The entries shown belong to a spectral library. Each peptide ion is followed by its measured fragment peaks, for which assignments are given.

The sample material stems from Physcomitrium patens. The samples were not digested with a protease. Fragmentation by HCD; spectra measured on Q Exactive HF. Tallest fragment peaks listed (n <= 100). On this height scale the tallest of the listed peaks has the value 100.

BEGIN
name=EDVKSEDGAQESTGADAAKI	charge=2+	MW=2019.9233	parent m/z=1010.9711
   ProductMz       I(rel)   annotation
     159.065            3
     161.081           11
     163.060            4
     168.065            4
     171.065            3
     178.202           57
     186.076            6
     189.076            5
     200.139           15      int(AK)
     203.103            4
     204.087           29
     213.123            6
     219.050            5
     228.170            9      int(VK)
     243.173            4       y2-NH3
     245.077           16           b2
     260.197           37           y2
     274.897            3
     316.151            6           a3
     320.143            3
     329.133            4
     331.234           15           y3
     344.146           14           b3
     344.183            4
     358.161           11
     386.168            8    int(GAQE)
     402.271           27           y4
     454.232            4       b4-H2O
     463.204           10
     472.241            6           b4
     492.180            4
     517.299           15           y5
     520.214            4
     541.263            5       b5-H2O
     559.273           18           b5
     628.267            4
     645.357           16           y7
     648.272            6
     651.358            3
     670.308            4       b6-H2O
     688.316           13           b6
     746.404            8           y8
     759.371            4
     785.335           11       b7-H2O
     803.343           47           b7
     810.333            4        b16^2
     833.437           23           y9
     836.851            4    b17-H2O^2
     838.403            4
     839.401           36        y17^2
     846.358            5
     851.353            4
     880.431            9
     881.374            7        b18^2
     888.935           78        y18^2
     904.406            4
     913.392            7       b9-H2O
     931.408            6           b9
     944.470            5      y10-H2O
     945.426            6        b19^2
     945.927            8   b19^2 iso1
     946.952            5
     954.430            7
     954.928           11
     960.769            3
     962.480           20          y10
     965.309            4
     992.959           10
    1001.965          100 precursor-H2O^2
    1041.449            6      b10-H2O
    1059.457            9          b10
    1073.505            4      y11-NH3
    1090.536           16          y11
    1148.446            4
    1161.572            8          y12
    1170.492            8      b11-H2O
    1188.500           15          b11
    1218.597           66          y13
    1275.526            9          b12
    1310.773            4
    1331.005            5
    1333.621           24          y14
    1340.559            5
    1376.585           13          b13
    1418.609            6
    1419.590            5
    1447.000            4
    1462.665           24          y15
    1504.638            7          b15
    1517.671            5
    1532.684            6      y16-NH3
    1549.698           64          y16
    1601.639            4
    1602.656            8
    1619.662           14          b16
    1620.666           17     b16 iso1
    1677.790            5          y17
    1690.699           12          b17
    1744.735            6
    1761.735           19          b18
END
Probability correct: 0.99

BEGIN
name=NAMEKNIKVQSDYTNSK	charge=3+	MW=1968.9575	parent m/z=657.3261
   ProductMz       I(rel)   annotation
     158.092           70           a2
     162.076           11
     168.065           17
     169.097           21
     178.194           18
     178.204           68
     185.129            9
     186.076           22
     186.087           78           b2
     204.086           37
     212.103           26
     228.133           16      int(NI)
     230.113            9
     234.145           15           y2
     240.135           12
     244.093           10
     244.130            9
     260.123            9
     261.090           12      int(ME)
     261.119            9
     276.108           19
     284.160           38
     317.127           42           b3
     327.166           10
     341.146           23
     347.484            9
     348.188            8           y3
     358.172           88
     359.156           32
     425.950            9
     446.171           20           b4
     449.236           19           y4
     459.219           32
     463.208           18
     472.211            9
     479.186            8
     485.361            8
     493.275           11
     500.785            9
     505.776           13     b9-H2O^2
     506.270           27     b9-NH3^2
     514.783           31         b9^2
     521.246           15         y9^2
     546.285            9
     546.624           11
     564.816           12
     576.291           16    y10-H2O^2
     584.783           16
     585.291           35        y10^2
     595.326           11
     595.633           39        y15^3
     595.967           51   y15^3 iso1
     606.607            9
     612.300           29           y5
     613.973           14
     619.189           10
     619.312           46        y16^3
     622.639           32
     631.307           10
     639.976           12
     645.648           24
     647.999           13
     651.331           21
     651.653          100 precursor-NH3^3
     679.840           11        b12^2
     680.342           15   b12^2 iso1
     688.305           14           b6
     698.857           36        y12^2
     727.324           20           y6
     744.404           11
     753.899           11    y13-H2O^2
     755.405           14
     762.904           59        y13^2
     773.400           11           a7
     801.391           46           b7
     810.332           11
     814.357           97           y7
     818.424           17    y14-H2O^2
     827.425           89        y14^2
     862.477           11
     868.914           11        b15^2
     869.420           13   b15^2 iso1
     883.938           11    y15-H2O^2
     884.435           20    y15-NH3^2
     888.502           12
     892.946           87        y15^2
     908.359           12
     912.457           11       b8-NH3
     925.391           35       y8-NH3
     928.473           16
     933.956            9
     937.511           18
     942.415           55           y8
     954.539           13
     955.526           32
    1030.567           33
    1041.484           66           y9
    1136.467           10
    1169.569           23          y10
    1651.868            9
END
Probability correct: 0.99